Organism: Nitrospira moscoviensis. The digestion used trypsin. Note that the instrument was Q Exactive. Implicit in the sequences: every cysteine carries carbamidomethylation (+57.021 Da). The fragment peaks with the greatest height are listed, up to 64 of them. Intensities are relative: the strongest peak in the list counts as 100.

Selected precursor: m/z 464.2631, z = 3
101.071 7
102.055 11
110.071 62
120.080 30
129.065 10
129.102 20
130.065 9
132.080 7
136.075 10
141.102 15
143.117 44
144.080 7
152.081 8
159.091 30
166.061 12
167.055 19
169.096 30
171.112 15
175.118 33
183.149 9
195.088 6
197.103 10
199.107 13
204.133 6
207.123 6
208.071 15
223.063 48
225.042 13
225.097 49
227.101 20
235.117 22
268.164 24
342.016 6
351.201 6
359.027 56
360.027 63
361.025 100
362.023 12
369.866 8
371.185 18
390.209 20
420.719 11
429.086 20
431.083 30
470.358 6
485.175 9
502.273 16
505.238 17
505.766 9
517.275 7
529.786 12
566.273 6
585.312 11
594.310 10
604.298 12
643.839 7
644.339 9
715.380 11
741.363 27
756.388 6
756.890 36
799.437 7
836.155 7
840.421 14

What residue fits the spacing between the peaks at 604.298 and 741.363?
The distance between the peaks is 137.065, which fits the residue mass of histidine (H), 137.059.

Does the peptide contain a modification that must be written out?
None.

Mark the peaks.
175.118: y1
390.209: y4
505.238: y5
604.298: y6
741.363: y7
371.185: y7++
840.421: y8
420.719: y8++
505.766: y10++
369.866: y11+++
171.112: b2
143.117: a2
268.164: int. PAV
110.071: imm. H

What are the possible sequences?
1. GLIPAVVHVDGSAR | 99%